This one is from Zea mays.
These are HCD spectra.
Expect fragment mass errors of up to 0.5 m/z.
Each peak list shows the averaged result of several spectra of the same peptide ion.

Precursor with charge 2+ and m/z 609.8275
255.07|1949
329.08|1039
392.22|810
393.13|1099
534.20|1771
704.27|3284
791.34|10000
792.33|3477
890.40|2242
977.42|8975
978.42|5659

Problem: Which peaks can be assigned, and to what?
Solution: {"y4": 534.20, "y6": 704.27, "y7": 791.34, "y8": 890.40, "y9": 977.42, "b3": 329.08, "y2-NH3": 255.07, "y7+i": 792.33, "y9+i": 978.42}

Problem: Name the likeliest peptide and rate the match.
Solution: QLSVSAVDFPR
Certainty: almost certain
Close rivals: -

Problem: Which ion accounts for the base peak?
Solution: You are looking at y7 at m/z 791.34, which corresponds to the last 7 residues (SAVDFPR), charge 1+.

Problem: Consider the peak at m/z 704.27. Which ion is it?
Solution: The peak at m/z 704.27 is y6: the last 6 residues (AVDFPR), charge 1+.